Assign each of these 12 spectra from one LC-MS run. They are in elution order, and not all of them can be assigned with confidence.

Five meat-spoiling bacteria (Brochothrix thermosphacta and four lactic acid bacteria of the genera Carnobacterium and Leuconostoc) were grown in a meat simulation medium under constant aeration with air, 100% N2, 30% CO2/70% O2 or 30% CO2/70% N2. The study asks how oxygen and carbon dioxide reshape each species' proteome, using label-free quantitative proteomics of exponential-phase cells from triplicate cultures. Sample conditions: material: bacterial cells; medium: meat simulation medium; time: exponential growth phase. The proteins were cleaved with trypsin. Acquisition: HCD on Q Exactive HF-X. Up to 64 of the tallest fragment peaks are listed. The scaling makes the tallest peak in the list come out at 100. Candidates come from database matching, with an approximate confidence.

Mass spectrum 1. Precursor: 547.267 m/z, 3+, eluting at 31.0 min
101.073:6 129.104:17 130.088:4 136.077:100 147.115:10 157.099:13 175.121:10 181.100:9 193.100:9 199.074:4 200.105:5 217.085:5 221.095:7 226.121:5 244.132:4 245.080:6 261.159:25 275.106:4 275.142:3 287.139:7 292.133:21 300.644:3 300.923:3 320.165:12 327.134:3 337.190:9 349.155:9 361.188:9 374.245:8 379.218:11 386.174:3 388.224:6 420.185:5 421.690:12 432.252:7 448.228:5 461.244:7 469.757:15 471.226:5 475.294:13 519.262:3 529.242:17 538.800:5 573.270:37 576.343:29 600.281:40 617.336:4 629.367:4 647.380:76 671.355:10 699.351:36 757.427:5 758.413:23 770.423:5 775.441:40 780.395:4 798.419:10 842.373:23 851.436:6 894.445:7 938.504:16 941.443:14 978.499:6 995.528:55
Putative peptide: REGADAVVATD(-h2o)PDADR (toss-up, 45%) or REGADAVVAT(-h2o)DPDADR (toss-up, 40%)
Matched peaks (first sequence): 175.12 -> y1 +R; 361.19 -> y3 +AD; 181.10 -> y3²⁺; 573.27 -> y5 +PD; 287.14 -> y5²⁺; 386.17 -> y7²⁺ +TD(-h2o); 842.37 -> y8 +A; 421.69 -> y8²⁺; 941.44 -> y9 +V; 471.23 -> y9²⁺; 529.24 -> b5; 600.28 -> b6 +A; 300.64 -> b6²⁺; 699.35 -> b7 +V; 798.42 -> b8 +V; 327.13 -> y6-NH3²⁺; 292.13 -> b6-NH3²⁺; 671.36 -> a7; 770.42 -> a8

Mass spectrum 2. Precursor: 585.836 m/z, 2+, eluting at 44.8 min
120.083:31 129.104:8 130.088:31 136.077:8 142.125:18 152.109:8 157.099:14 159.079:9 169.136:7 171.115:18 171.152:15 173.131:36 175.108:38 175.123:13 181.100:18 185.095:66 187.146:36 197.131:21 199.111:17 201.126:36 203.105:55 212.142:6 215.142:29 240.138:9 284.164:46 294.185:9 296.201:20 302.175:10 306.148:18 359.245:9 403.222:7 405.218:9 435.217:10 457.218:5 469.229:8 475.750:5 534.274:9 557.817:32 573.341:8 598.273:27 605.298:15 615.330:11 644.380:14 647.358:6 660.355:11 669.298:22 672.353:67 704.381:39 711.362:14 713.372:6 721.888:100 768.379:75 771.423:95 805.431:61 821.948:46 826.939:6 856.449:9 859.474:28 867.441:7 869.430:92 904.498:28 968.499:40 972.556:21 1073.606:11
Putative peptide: PTLSQAVDIAR (very likely, 90%)
Matched peaks: 175.12 -> y1 +R; 359.25 -> y3 +IA; 573.34 -> y5 +VD; 644.38 -> y6 +A; 859.47 -> y8 +SQ; 972.56 -> y9 +L; 1073.61 -> y10 +T; 199.11 -> b2 +PT; 181.10 -> b2-H2O; 294.19 -> b3-H2O; 171.12 -> a2

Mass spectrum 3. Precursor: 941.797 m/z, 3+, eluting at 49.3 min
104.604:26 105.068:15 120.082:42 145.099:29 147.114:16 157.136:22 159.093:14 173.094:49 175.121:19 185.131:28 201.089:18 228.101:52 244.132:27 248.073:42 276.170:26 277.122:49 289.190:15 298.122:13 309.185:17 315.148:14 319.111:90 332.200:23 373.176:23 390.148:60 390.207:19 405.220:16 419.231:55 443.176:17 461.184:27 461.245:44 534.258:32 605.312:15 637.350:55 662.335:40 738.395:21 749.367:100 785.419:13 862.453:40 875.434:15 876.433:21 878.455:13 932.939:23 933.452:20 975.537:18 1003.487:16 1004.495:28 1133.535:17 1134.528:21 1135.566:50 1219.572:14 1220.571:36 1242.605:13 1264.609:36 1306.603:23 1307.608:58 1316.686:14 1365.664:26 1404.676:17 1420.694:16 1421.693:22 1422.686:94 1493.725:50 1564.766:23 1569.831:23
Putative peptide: TAAEYQFEQGLTIQNDQFTPHNAAK picked at isotope +1 (likely, 80%) or TAAEYQFEQGLTIQ(deam)NDQFTPHNAAK (long shot, 5%)
Matched peaks (first sequence): 147.11 -> y1 +K; 289.19 -> y3 +AA; 145.10 -> y3²⁺; 637.35 -> y6 +PHN; 738.40 -> y7 +T; 1242.61 -> y11; 173.09 -> b2 +TA; 244.13 -> b3 +A; 373.18 -> b4 +E; 1135.57 -> y20-NH3²⁺; 1220.57 -> b11-H2O; 120.08 -> imm. F

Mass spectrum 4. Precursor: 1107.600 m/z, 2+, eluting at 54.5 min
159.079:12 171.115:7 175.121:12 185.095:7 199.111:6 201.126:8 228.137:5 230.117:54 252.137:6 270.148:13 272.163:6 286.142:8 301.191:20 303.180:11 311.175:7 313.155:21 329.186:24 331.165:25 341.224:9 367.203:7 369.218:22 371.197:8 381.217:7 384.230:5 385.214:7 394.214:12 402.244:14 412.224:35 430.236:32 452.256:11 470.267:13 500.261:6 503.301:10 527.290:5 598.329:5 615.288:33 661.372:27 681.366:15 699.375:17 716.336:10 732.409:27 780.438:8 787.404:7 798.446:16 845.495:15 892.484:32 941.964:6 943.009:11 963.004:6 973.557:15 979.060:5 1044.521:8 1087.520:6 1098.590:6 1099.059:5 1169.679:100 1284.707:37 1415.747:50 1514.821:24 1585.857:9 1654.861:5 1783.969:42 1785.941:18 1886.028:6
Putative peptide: TGAVTPTAVMDPVQLAGTTVQR picked at isotope +1 (near certain, 99%)
Matched peaks: 175.12 -> y1 +R; 303.18 -> y2 +Q; 503.30 -> y4 +TV; 661.37 -> y6 +GT; 732.41 -> y7 +A; 845.50 -> y8 +L; 973.56 -> y9 +Q; 1169.68 -> y11 +PV; 1284.71 -> y12 +D; 1415.75 -> y13 +M; 1514.82 -> y14 +V; 1585.86 -> y15 +A; 1783.97 -> y17 +PT; 892.48 -> y17²⁺; 943.01 -> y18²⁺ +T; 159.08 -> b2 +TG; 230.12 -> b3 +A; 329.19 -> b4 +V; 430.24 -> b5 +T; 527.29 -> b6 +P; 699.38 -> b8 +TA; 798.45 -> b9 +V; 1044.52 -> b11 +MD; 311.18 -> b4-H2O; 412.22 -> b5-H2O; 681.37 -> b8-H2O; 780.44 -> b9-H2O; 301.19 -> a4; 1098.59 -> precursor-NH3²⁺; 171.12 -> internal AV; 199.11 -> internal TP; 201.13 -> internal VT; 228.14 -> internal VQ; 252.14 -> internal PTA-H2O; 270.15 -> internal PTA; 272.16 -> internal AVT; 331.17 -> internal AGTT; 341.22 -> internal VQL; 369.22 -> internal AVTP; 371.20 -> internal TPTA; 500.26 -> internal PTAVM; 615.29 -> internal PTAVMD

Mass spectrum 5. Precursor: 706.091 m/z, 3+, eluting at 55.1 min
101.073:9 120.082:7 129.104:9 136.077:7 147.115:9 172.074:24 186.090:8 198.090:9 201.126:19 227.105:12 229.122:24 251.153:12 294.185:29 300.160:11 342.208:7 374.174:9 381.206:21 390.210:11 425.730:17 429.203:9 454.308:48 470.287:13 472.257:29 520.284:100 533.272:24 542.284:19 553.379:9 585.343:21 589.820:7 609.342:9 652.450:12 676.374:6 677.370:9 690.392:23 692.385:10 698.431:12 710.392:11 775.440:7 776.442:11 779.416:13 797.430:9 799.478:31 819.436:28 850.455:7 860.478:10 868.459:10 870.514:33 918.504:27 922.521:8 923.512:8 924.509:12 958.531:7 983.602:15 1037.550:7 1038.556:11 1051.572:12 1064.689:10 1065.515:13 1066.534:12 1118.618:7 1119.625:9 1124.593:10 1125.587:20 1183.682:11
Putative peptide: KPLMPQLNEPTTIVVPPLK picked at isotope +1 (very likely, 90%)
Matched peaks: 147.12 -> y1 +K; 454.31 -> y4 +PPL; 553.38 -> y5 +V; 652.45 -> y6 +V; 1064.69 -> y10; 470.29 -> b4; 922.52 -> b8; 1051.57 -> b9 +E; 129.10 -> y1-H2O; 101.07 -> imm. Q

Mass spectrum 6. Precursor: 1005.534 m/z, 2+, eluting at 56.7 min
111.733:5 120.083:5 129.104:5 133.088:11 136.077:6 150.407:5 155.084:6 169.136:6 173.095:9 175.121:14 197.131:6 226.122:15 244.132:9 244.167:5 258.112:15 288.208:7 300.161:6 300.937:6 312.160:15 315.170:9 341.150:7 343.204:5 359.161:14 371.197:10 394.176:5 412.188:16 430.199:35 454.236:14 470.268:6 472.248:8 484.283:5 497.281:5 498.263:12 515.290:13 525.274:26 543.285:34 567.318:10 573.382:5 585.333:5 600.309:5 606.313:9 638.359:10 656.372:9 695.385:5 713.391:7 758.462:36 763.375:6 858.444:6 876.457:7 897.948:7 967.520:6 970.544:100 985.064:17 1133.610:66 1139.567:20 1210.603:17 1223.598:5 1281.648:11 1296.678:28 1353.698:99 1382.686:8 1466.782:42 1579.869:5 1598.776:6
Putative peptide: ATAADILGYYPDGQATILR picked at isotope +1 (near certain, 99%)
Matched peaks: 175.12 -> y1 +R; 288.21 -> y2 +L; 573.38 -> y5 +ATI; 758.46 -> y7 +GQ; 970.54 -> y9 +PD; 1133.61 -> y10 +Y; 1296.68 -> y11 +Y; 1353.70 -> y12 +G; 1466.78 -> y13 +L; 1579.87 -> y14 +I; 173.10 -> b2 +AT; 244.13 -> b3 +A; 315.17 -> b4 +A; 430.20 -> b5 +D; 543.29 -> b6 +I; 656.37 -> b7 +L; 713.39 -> b8 +G; 876.46 -> b9 +Y; 155.08 -> b2-H2O; 226.12 -> b3-H2O; 412.19 -> b5-H2O; 525.27 -> b6-H2O; 638.36 -> b7-H2O; 695.39 -> b8-H2O; 858.44 -> b9-H2O; 515.29 -> a6; 258.11 -> internal AAD; 300.16 -> internal ADI; 359.16 -> internal TAAD; 371.20 -> internal AADI; 136.08 -> imm. Y

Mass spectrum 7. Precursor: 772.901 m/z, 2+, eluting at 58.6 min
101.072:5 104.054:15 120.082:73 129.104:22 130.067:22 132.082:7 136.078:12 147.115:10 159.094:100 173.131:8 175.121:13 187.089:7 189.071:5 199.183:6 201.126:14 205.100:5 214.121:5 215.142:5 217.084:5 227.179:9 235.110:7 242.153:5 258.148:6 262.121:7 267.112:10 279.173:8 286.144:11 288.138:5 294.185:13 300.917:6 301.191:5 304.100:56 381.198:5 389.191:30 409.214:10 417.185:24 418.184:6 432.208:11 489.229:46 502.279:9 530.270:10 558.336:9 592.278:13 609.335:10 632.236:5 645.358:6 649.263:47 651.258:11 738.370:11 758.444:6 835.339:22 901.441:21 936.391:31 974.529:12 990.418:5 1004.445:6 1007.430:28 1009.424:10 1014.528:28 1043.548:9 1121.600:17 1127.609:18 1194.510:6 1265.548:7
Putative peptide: MGDIIIYESIDFK picked at isotope +1 (near certain, 99%)
Matched peaks: 147.12 -> y1 +K; 294.19 -> y2 +F; 409.21 -> y3 +D; 609.34 -> y5 +SI; 738.37 -> y6 +E; 901.44 -> y7 +Y; 1014.53 -> y8 +I; 1127.61 -> y9 +I; 189.07 -> b2 +MG; 304.10 -> b3 +D; 417.19 -> b4 +I; 530.27 -> b5 +I; 129.10 -> y1-H2O; 389.19 -> a4; 502.28 -> a5; 286.14 -> internal GDI; 104.05 -> imm. M; 120.08 -> imm. F; 136.08 -> imm. Y

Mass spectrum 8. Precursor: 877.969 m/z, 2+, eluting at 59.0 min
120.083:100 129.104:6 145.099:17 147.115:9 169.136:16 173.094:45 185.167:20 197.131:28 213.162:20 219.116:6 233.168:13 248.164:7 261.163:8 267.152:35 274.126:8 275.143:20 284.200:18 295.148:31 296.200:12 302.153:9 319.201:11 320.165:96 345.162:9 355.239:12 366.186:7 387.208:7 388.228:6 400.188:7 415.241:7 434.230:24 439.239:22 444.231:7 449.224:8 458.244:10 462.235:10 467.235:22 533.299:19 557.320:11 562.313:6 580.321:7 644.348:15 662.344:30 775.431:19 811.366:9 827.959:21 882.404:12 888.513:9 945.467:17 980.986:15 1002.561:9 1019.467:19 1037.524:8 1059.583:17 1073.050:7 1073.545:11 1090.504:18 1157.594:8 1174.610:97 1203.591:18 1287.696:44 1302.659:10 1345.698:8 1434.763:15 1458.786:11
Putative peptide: TAFFLNGDLIEVDATK picked at isotope +1 (near certain, 99%)
Matched peaks: 147.12 -> y1 +K; 248.16 -> y2 +T; 319.20 -> y3 +A; 434.23 -> y4 +D; 533.30 -> y5 +V; 662.34 -> y6 +E; 775.43 -> y7 +I; 888.51 -> y8 +L; 1174.61 -> y11 +NGD; 1287.70 -> y12 +L; 644.35 -> y12²⁺; 1434.76 -> y13 +F; 173.09 -> b2 +TA; 320.17 -> b3 +F; 467.24 -> b4 +F; 580.32 -> b5 +L; 129.10 -> y1-H2O; 302.15 -> b3-H2O; 449.22 -> b4-H2O; 562.31 -> b5-H2O; 145.10 -> a2; 439.24 -> a4; 219.12 -> internal AF; 233.17 -> internal FL-CO; 261.16 -> internal FL; 267.15 -> internal FF-CO; 295.15 -> internal FF; 366.19 -> internal AFF; 400.19 -> internal LNGD; 120.08 -> imm. F

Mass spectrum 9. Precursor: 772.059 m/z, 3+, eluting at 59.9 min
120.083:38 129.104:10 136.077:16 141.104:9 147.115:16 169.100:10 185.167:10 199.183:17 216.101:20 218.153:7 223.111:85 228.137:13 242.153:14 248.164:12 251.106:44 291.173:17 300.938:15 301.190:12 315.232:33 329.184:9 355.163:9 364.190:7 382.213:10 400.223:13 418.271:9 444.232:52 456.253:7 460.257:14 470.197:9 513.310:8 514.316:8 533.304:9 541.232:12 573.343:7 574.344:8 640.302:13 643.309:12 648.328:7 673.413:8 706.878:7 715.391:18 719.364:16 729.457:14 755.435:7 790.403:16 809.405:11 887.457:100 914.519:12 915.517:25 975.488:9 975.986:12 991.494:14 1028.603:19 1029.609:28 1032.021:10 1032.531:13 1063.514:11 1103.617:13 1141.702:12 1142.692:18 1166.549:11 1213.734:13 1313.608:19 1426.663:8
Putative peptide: SYLNFFEHQFLPAADDAVTK picked at isotope +1 (near certain, 99%)
Matched peaks: 147.12 -> y1 +K; 248.16 -> y2 +T; 418.27 -> y4 +AV; 533.30 -> y5 +D; 648.33 -> y6 +D; 719.36 -> y7 +A; 790.40 -> y8 +A; 887.46 -> y9 +P; 444.23 -> y9²⁺; 975.49 -> y17²⁺; 1032.02 -> y18²⁺ +L; 251.11 -> b2 +SY; 364.19 -> b3 +L; 1166.55 -> b9; 1313.61 -> b10 +F; 129.10 -> y1-H2O; 223.11 -> a2; 141.10 -> internal PA-CO; 169.10 -> internal PA; 228.14 -> internal LN; 355.16 -> internal PAAD; 470.20 -> internal PAADD; 541.23 -> internal PAADDA; 120.08 -> imm. F; 136.08 -> imm. Y; 975.99 -> y17²⁺ 13C; 1032.53 -> y18²⁺ 13C

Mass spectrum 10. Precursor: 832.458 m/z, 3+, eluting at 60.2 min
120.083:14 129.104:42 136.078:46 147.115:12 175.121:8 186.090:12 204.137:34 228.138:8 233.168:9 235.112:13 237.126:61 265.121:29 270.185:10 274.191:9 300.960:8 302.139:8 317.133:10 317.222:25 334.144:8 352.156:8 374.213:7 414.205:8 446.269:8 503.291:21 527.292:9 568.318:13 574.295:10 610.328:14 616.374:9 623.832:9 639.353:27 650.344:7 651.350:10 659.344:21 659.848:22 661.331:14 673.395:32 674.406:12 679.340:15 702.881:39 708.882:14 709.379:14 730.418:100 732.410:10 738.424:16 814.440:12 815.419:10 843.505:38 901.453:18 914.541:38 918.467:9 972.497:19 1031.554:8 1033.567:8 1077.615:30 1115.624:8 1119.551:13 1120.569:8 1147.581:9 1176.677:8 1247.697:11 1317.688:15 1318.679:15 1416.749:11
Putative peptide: TYSVDIKPNEVAVYALGGLGEIGK picked at isotope +2 (near certain, 99%)
Matched peaks: 147.12 -> y1 +K; 204.14 -> y2 +G; 317.22 -> y3 +I; 446.27 -> y4 +E; 503.29 -> y5 +G; 616.37 -> y6 +L; 673.40 -> y7 +G; 730.42 -> y8 +G; 843.51 -> y9 +L; 914.54 -> y10 +A; 1077.62 -> y11 +Y; 1176.68 -> y12 +V; 738.42 -> y15²⁺ +EVA; 265.12 -> b2 +TY; 352.16 -> b3 +S; 679.34 -> b6 +VDI; 1147.58 -> b10; 574.30 -> b10²⁺; 623.83 -> b11²⁺ +V; 1317.69 -> b12 +A; 659.34 -> b12²⁺; 1416.75 -> b13 +V; 708.88 -> b13²⁺; 129.10 -> y1-H2O; 334.14 -> b3-H2O; 661.33 -> b6-H2O; 650.34 -> b12-H2O²⁺; 237.13 -> a2; 228.14 -> internal LGG; 235.11 -> internal YA; 270.19 -> internal VAV; 302.14 -> internal SVD; 414.21 -> internal NEVA; 610.33 -> internal PNEVAV; 136.08 -> imm. Y; 659.85 -> b12²⁺ 13C; 709.38 -> b13²⁺ 13C

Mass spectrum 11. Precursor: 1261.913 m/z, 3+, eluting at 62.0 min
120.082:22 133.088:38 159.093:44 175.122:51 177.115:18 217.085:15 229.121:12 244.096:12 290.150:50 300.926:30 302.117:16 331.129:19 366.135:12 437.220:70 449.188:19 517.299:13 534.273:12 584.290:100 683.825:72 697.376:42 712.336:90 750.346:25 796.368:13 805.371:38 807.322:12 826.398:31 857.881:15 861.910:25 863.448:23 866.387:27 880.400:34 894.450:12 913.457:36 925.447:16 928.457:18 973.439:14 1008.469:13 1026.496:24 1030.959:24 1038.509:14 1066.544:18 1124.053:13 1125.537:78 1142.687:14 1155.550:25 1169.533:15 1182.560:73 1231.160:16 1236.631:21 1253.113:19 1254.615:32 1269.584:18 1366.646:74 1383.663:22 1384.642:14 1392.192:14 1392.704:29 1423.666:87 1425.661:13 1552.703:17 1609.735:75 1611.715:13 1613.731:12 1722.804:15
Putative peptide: TDIPEGHIYEVEDNFWDIGEGPSGPDSEIFFDR picked at isotope +1 (near certain, 98%)
Matched peaks: 175.12 -> y1 +R; 290.15 -> y2 +D; 437.22 -> y3 +F; 584.29 -> y4 +F; 697.38 -> y5 +I; 913.46 -> y7 +SE; 1125.54 -> y9 +PD; 1182.56 -> y10 +G; 1269.58 -> y11 +S; 1366.65 -> y12 +P; 683.83 -> y12²⁺; 1423.67 -> y13 +G; 712.34 -> y13²⁺; 1552.70 -> y14 +E; 1609.74 -> y15 +G; 805.37 -> y15²⁺; 1722.80 -> y16 +I; 861.91 -> y16²⁺; 217.09 -> b2 +TD; 750.35 -> b7; 863.45 -> b8 +I; 1026.50 -> b9 +Y; 1155.55 -> b10 +E; 1254.62 -> b11 +V; 1383.66 -> b12 +E; 880.40 -> b15²⁺ +DNF; 973.44 -> b16²⁺ +W; 1030.96 -> b17²⁺ +D; 796.37 -> y15-H2O²⁺; 229.12 -> internal DI; 244.10 -> internal GEG; 302.12 -> internal WD; 449.19 -> internal FWD; 534.27 -> internal PEGHI; 120.08 -> imm. F; 159.09 -> imm. W

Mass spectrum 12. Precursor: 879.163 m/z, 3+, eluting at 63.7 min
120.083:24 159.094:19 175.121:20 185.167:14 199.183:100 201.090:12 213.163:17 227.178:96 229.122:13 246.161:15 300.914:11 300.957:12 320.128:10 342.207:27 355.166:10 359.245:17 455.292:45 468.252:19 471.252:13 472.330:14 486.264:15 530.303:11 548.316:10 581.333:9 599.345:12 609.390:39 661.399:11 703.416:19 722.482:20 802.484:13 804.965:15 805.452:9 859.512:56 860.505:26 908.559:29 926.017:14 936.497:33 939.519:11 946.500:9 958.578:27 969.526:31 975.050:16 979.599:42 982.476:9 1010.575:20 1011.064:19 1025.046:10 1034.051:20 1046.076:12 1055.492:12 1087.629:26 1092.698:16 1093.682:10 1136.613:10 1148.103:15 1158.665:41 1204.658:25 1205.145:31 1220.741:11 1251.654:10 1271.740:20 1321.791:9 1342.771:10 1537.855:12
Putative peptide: IILDLESNQAN(deam)TTQIAWIHLLAR picked at isotope +1 (likely, 80%) or IILDLESN(deam)QANTTQIAWIHLLAR picked at isotope +1 (long shot, 10%)
Matched peaks (first sequence): 175.12 -> y1 +R; 246.16 -> y2 +A; 359.25 -> y3 +L; 472.33 -> y4 +L; 609.39 -> y5 +H; 722.48 -> y6 +I; 908.56 -> y7 +W; 979.60 -> y8 +A; 1220.74 -> y10 +QI; 1321.79 -> y11 +T; 661.40 -> y11²⁺; 926.02 -> y16²⁺; 969.53 -> y17²⁺ +S; 1034.05 -> y18²⁺ +E; 1148.10 -> y20²⁺ +DL; 1204.66 -> y21²⁺ +L; 227.18 -> b2 +II; 455.29 -> b4 +LD; 703.42 -> y12-NH3²⁺; 1025.05 -> y18-H2O²⁺; 199.18 -> a2; 229.12 -> internal LD; 342.21 -> internal ILD; 471.25 -> internal LDLE; 159.09 -> imm. W